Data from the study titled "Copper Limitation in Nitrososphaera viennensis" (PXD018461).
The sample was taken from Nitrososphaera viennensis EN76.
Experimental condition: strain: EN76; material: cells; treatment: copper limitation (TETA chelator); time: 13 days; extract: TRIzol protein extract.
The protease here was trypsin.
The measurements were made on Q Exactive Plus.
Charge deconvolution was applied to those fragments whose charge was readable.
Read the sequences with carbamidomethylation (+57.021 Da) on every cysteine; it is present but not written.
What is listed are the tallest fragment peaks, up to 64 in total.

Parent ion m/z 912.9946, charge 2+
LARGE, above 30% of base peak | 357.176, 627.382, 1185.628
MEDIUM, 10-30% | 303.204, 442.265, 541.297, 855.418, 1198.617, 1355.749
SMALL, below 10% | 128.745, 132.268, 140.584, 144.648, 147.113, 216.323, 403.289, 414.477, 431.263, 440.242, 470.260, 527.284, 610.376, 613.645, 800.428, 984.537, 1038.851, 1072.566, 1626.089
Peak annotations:
- 147.113: y1
- 303.204: y3
- 431.263: y4
- 627.382: y6
- 984.537: y10
- 1185.628: y12
- 1355.749: y14
- 357.176: b4
- 470.260: b5
- 541.297: b6
- 1198.617: b13
- 527.284: y11-H2O++
- 442.265: a5
Suggested sequence: LGADIAVNSGKGDPVQGVK, 99%
Monoisotopic mass: 1823.9741 Da
Share of listed intensity explained: 79%
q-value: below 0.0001